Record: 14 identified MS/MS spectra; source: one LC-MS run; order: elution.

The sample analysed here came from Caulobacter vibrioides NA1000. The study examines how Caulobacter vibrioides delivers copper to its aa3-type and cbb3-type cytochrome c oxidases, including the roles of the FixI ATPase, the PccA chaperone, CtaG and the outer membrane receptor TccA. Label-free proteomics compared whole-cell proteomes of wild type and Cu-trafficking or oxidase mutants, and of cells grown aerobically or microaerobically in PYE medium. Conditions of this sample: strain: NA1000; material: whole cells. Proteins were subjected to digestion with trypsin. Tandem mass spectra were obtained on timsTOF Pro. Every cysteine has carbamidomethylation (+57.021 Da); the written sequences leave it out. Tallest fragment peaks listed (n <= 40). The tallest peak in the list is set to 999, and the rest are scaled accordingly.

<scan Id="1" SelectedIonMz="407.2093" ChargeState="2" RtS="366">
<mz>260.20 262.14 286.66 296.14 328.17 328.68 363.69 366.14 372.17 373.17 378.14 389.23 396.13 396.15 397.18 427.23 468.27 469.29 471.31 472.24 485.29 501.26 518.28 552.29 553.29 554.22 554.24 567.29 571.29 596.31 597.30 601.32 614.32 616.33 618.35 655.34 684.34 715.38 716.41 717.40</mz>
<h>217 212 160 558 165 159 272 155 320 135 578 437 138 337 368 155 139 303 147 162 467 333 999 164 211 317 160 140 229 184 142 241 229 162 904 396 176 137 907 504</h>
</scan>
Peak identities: {"y2": 260.20, "y4": 518.28, "y5": 655.34, "y6++": 363.69, "b3": 296.14, "b5": 554.22, "y4-NH3": 501.26}
Best hit: SAHEEIK (90%)

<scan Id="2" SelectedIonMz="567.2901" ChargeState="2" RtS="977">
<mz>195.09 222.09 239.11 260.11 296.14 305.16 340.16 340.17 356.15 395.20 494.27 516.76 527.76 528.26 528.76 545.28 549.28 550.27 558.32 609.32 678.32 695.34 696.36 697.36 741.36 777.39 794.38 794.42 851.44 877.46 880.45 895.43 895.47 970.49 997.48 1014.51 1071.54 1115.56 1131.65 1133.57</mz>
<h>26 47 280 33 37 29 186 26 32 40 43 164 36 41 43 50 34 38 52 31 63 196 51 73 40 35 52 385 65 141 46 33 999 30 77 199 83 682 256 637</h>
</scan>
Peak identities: {"y4": 494.27, "y6": 695.34, "y7": 794.42, "y8": 895.47, "y9++": 516.76, "b2": 239.11, "b3": 340.16, "b7": 741.36, "y2-NH3": 305.16, "y6-NH3": 678.32, "y7-NH3": 777.39, "y8-H2O": 877.46, "y9-H2O": 1014.51, "b8-H2O": 794.38, "p": 1133.57}
Best hit: THTVSNTAFR (99%)

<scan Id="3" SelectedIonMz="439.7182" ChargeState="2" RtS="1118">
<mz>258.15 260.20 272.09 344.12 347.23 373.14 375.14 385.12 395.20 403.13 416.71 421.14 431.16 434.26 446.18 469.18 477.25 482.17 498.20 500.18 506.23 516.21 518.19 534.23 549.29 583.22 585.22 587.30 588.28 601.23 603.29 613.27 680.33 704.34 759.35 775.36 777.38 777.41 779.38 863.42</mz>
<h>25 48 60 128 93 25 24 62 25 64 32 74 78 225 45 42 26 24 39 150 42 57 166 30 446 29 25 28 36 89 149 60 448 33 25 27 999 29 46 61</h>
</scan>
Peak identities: {"y2": 260.20, "y3": 347.23, "y4": 434.26, "y5": 549.29, "y6": 680.33, "y7": 777.38, "b6-H2O": 601.23, "internal-MDSS": 421.14, "internal-PMDS": 431.16, "internal-PMDSS": 518.19}
Best hit: TPMDSSIK (99%)

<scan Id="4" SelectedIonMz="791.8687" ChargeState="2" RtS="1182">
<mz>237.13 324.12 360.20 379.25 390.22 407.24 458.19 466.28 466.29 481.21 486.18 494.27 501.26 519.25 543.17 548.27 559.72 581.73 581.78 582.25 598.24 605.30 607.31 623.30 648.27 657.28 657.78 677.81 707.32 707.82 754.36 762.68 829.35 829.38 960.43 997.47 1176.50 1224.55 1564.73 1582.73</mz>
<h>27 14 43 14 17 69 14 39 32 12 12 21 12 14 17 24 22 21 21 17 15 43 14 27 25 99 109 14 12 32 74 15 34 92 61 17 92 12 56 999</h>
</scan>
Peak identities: {"y3": 360.20, "y7": 829.38, "y8": 960.43, "y10": 1176.50, "y11++": 657.28, "b4": 407.24, "b5": 494.27, "b7": 754.36, "y4-NH3": 458.19, "y11-H2O++": 648.27, "b6-H2O": 605.30, "a4": 379.25, "a5": 466.28, "p": 1582.73, "y11++ M+1": 657.78}
Best hit: GIVHSEMPEQDQGR (90%)

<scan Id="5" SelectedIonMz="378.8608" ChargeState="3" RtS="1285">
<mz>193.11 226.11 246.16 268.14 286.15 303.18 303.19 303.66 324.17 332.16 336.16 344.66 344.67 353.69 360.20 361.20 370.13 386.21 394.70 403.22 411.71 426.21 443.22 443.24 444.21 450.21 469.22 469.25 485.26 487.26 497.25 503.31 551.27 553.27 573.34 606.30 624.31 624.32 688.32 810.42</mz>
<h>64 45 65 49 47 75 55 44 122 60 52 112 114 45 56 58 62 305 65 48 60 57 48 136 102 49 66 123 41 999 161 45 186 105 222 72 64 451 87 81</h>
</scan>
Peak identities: {"y2": 246.16, "y3": 303.18, "y4": 450.21, "y5": 551.27, "y6": 688.32, "y6++": 344.67, "y3-NH3": 286.15, "y5-CH4SO": 487.26, "y6-CH4SO": 624.32, "y8-CH4SO": 810.42}
Best hit: FLSVHTM[Oxidation]GAR (90%)

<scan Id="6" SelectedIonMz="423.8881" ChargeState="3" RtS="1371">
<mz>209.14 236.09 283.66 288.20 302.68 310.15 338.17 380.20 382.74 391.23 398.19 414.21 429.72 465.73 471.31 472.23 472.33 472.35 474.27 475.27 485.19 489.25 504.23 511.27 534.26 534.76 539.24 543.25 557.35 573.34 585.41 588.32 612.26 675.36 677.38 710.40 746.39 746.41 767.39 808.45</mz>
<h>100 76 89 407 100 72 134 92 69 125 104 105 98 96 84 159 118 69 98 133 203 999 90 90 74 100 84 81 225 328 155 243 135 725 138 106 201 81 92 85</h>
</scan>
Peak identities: {"y2": 288.20, "y4": 474.27, "y5": 573.34, "y6": 710.40, "y10-H2O++": 534.26}
Best hit: ALGTCGHVADLR (90%)
Looks chimeric with: TASVWGAR, charge 2, m/z 424.22; its peaks: y4 489.25, y5 588.32, y6 675.36, y7 746.39

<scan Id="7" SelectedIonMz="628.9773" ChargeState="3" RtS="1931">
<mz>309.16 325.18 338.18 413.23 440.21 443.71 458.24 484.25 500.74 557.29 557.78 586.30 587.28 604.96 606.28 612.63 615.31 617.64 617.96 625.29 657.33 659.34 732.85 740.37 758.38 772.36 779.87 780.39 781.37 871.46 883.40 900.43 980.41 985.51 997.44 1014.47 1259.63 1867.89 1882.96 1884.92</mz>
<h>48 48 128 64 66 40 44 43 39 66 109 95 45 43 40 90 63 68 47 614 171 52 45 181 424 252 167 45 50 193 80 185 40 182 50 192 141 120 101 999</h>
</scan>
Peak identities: {"y2": 338.18, "y5": 625.29, "y6": 772.36, "y7": 900.43, "y8": 1014.47, "b4": 458.24, "b5": 586.30, "b6": 657.33, "b7": 758.38, "b8": 871.46, "b9": 985.51, "b10++": 557.29, "y7-NH3": 883.40, "y8-NH3": 997.44, "y10-NH3++": 606.28, "b7-H2O": 740.37, "b9-H2O++": 484.25, "p": 1884.92}
Best hit: DRVSQATLNQFSAEYR (99%)

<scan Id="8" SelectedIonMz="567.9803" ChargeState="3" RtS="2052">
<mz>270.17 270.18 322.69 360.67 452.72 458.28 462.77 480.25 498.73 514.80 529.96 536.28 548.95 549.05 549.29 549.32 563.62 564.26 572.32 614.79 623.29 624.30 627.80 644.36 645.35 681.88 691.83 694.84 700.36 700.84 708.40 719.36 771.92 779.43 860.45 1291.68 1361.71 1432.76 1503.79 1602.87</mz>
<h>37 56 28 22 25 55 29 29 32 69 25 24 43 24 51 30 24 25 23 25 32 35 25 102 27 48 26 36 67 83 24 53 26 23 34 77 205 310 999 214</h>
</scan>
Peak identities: {"y6": 644.36, "y6++": 322.69, "y9++": 514.80, "y10++": 572.32, "y12": 1361.71, "y13": 1432.76, "y14": 1503.79, "y15": 1602.87, "b3": 270.18, "y4-H2O": 458.28}
Best hit: VVAAAFDDRLPATVTR (90%)

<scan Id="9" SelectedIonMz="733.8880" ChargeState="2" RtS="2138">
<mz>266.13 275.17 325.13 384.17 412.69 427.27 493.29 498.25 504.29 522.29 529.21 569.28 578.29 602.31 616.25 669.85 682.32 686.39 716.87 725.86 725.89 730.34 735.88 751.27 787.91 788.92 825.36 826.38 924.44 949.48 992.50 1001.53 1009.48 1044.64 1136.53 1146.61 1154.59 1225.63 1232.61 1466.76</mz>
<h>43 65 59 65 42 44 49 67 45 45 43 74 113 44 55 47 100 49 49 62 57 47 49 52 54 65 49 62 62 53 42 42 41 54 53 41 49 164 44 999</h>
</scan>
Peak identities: {"y10": 1154.59, "y11": 1225.63, "y12++": 669.85, "b11": 1136.53, "y10-NH3++": 569.28, "b12-NH3": 1232.61, "p": 1466.76}
Best hit: GALAGKDFDFNLAK (90%)

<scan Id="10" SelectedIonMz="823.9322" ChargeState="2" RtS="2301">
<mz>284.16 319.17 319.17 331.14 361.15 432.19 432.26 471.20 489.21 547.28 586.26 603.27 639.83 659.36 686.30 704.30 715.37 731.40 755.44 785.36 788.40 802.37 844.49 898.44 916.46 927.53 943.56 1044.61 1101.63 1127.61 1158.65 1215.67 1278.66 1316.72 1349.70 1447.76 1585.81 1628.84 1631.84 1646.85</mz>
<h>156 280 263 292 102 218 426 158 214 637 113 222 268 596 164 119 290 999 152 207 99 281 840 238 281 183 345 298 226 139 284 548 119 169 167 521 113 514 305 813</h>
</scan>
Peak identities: {"y3": 319.17, "y4": 432.26, "y5": 547.28, "y7": 731.40, "y8": 844.49, "y9": 943.56, "y10": 1044.61, "y11": 1101.63, "y12": 1158.65, "y13": 1215.67, "y14": 1316.72, "y15": 1447.76, "b3": 331.14, "b4": 432.19, "b5": 489.21, "b8": 704.30, "b10": 916.46, "b5-H2O": 471.20, "b8-H2O": 686.30, "b9-H2O": 785.36, "b10-H2O": 898.44, "p": 1646.85, "internal-QMT": 361.15}
Best hit: AQMTGGGTVIALDLGSR (99%)

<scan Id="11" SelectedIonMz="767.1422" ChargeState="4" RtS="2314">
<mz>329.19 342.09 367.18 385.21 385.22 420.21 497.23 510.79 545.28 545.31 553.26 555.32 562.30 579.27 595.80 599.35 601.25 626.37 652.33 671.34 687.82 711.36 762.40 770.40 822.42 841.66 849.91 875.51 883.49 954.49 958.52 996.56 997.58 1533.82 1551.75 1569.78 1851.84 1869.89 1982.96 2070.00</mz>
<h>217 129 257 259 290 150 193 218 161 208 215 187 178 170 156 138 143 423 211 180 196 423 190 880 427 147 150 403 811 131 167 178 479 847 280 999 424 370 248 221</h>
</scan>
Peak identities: {"y3": 385.22, "y5": 555.32, "y6": 626.37, "y10": 958.52, "y16": 1569.78, "y19": 1869.89, "y20": 1982.96, "y21": 2070.00, "b7": 671.34, "b8": 770.40, "b9": 883.49, "b10": 996.56, "y16-H2O": 1551.75, "y19-H2O": 1851.84}
Best hit: AGLKEGDVILSIDGQPVNDEGGGAFAIGTHK (90%)

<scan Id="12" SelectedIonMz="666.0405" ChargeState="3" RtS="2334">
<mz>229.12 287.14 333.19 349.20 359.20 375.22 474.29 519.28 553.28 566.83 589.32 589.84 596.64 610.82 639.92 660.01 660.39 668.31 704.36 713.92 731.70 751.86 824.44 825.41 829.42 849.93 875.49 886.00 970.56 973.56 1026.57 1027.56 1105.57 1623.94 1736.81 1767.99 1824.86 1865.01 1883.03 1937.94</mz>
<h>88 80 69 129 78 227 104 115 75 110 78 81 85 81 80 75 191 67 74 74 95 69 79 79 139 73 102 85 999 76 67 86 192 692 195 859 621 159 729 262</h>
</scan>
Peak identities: {"y3": 375.22, "y4": 474.29, "y6": 660.39, "y9": 970.56, "y15": 1623.94, "y17": 1767.99, "y18": 1883.03, "b2": 229.12, "b10": 1026.57, "y17-H2O++": 875.49, "y18-H2O": 1865.01, "b12-NH3++": 610.82}
Best hit: LDGSSIRVPTPNVSVVDLK (90%)

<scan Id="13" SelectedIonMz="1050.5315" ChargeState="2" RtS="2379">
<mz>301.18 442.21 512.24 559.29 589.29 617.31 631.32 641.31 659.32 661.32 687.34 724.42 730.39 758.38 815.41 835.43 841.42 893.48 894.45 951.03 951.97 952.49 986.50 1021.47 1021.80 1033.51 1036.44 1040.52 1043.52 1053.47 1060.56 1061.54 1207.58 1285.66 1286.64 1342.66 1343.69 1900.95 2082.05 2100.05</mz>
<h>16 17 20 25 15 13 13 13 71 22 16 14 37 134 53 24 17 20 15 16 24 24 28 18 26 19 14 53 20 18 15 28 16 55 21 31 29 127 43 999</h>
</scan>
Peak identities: {"y7": 835.43, "y9": 1060.56, "y11": 1285.66, "y12": 1342.66, "y18": 1900.95, "y19++": 986.50, "b7": 512.24, "b8": 659.32, "b9": 758.38, "b10": 815.41, "b12": 1040.52, "y9-NH3": 1043.52, "b8-H2O": 641.31, "b11-H2O": 894.45, "a8": 631.32, "a9": 730.39, "p": 2100.05, "internal-PGSAFV": 559.29}
Best hit: AGAPGSAFVGPQPQADDLVFR (90%)

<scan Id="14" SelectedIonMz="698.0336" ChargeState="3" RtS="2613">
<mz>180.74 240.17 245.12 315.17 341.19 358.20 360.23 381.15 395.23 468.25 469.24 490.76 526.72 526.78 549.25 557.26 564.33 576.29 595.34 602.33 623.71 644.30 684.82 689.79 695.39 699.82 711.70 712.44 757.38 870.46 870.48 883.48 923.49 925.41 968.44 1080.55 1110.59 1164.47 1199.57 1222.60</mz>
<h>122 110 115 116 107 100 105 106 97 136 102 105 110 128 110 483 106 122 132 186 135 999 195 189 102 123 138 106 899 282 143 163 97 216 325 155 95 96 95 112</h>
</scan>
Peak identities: {"y3": 341.19, "y5": 557.26, "y6": 644.30, "y7": 757.38, "y8": 870.46, "b9": 1080.55, "b10++": 576.29, "b11": 1222.60, "y9-H2O": 923.49}
Best hit: LLEVHMDELAALLSSEHGK (90%)